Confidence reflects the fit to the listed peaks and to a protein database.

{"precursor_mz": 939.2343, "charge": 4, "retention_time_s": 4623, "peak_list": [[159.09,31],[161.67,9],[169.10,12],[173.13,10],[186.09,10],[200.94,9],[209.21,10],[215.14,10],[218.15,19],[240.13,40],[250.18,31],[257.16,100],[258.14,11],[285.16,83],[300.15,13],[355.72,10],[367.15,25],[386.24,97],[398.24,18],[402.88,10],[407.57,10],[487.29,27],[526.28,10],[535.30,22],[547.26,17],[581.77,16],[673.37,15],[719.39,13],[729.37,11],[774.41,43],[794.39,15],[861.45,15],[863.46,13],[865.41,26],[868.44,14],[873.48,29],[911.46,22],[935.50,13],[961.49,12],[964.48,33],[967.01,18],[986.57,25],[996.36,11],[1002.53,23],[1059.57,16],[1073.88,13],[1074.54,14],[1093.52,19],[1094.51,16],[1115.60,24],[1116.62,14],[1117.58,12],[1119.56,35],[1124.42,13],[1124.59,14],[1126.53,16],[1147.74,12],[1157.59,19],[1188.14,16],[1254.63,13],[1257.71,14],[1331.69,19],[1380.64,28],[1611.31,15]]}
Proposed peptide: (+57.02)-NIIHGSDAVESAEKEIALWFNEKELVTWTPAAK
Match probability: 0.70
Observed mass: 3752.908 Da
What each peak is: imm(W) at 159.09, internal-PA at 169.10, y2 at 218.15, internal-PAA at 240.13, a2 at 257.16, internal-EK at 258.14, b2 at 285.16, internal-AVE at 300.15, y4 at 386.24, b3 at 398.24, y5 at 487.29, b4 at 535.30, b10++ at 547.26, b11-H2O++ at 581.77, y6 at 673.37, y7 at 774.41, b7 at 794.39, b8 at 865.41, y8 at 873.48, b17++ at 911.46, b9 at 964.48, y16++ at 967.01, y9 at 986.57, y17++ at 1002.53, y29+++ at 1073.88, b10 at 1093.52, y10 at 1115.60, y30+++ at 1119.56, b13 at 1380.64

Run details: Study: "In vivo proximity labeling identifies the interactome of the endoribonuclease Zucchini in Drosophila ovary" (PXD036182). The sample under study is from Drosophila melanogaster. Sample details: material: ovary; extract: streptavidin-enriched biotinylated peptides. Protein cleavage by trypsin. Fragmentation was carried out by HCD, with Orbitrap Eclipse as the instrument.